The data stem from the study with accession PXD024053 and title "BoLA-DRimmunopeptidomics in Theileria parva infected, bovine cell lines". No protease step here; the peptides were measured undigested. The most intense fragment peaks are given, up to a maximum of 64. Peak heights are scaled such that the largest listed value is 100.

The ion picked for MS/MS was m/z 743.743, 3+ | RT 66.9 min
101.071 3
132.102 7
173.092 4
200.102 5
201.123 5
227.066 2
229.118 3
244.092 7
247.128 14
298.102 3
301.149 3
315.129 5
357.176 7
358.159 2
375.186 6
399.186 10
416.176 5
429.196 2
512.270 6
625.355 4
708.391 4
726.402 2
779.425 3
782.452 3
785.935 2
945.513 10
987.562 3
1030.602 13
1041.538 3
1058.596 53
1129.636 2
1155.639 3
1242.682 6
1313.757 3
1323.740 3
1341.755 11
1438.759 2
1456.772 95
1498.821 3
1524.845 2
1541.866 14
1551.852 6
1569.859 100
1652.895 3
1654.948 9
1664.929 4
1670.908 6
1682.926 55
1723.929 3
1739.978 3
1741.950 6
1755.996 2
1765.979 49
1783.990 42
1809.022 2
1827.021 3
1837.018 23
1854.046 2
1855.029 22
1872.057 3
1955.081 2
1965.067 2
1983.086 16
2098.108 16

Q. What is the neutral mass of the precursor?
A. The m/z less the proton mass (1.00728), all multiplied by 3, is 2228.207 Da.

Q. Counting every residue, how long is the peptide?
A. It has 20 residues.

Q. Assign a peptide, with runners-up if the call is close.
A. APSKRELYIPSVDLLTAQDL
Conf.: 0.99

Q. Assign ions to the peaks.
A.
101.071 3 immonium Q
132.102 7 y1
173.092 4 internal TA
200.102 5 internal AQ
201.123 5 ?
227.066 2 ?
229.118 3 y2-H2O
244.092 7 internal QD
247.128 14 y2
298.102 3 ?
301.149 3 internal TAQ
315.129 5 internal AQD
357.176 7 y3-H2O
358.159 2 y3-NH3
375.186 6 y3
399.186 10 internal PSVD
416.176 5 internal TAQD
429.196 2 y4-NH3
512.270 6 internal PSVDL
625.355 4 internal PSVDLL
708.391 4 ?
726.402 2 ?
779.425 3 ?
782.452 3 b7
785.935 2 ?
945.513 10 b8
987.562 3 ?
1030.602 13 a9
1041.538 3 ?
1058.596 53 b9
1129.636 2 ?
1155.639 3 b10
1242.682 6 b11
1313.757 3 a12
1323.740 3 b12-H2O
1341.755 11 b12
1438.759 2 b13-H2O
1456.772 95 b13
1498.821 3 ?
1524.845 2 ?
1541.866 14 a14
1551.852 6 b14-H2O
1569.859 100 b14
1652.895 3 ?
1654.948 9 ?
1664.929 4 b15-H2O
1670.908 6 ?
1682.926 55 ?
1723.929 3 ?
1739.978 3 ?
1741.950 6 ?
1755.996 2 a16
1765.979 49 b16-H2O
1783.990 42 b16
1809.022 2 ?
1827.021 3 a17
1837.018 23 b17-H2O
1854.046 2 ?
1855.029 22 b17
1872.057 3 ?
1955.081 2 a18
1965.067 2 b18-H2O
1983.086 16 b18
2098.108 16 b19

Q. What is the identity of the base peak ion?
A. The signal at m/z 1569.859 corresponds to b14, namely the first 14 residues (APSKRELYIPSVDL), charge 1+.

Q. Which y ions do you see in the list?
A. y1, y2 and y3.

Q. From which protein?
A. Next to BRCA1 gene 1 protein (NBR1, A6QQS9), residues 540 to 559.

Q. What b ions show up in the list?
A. b7, b8, b9, b10, b11, b12, b13, b14, b16, b17, b18 and b19.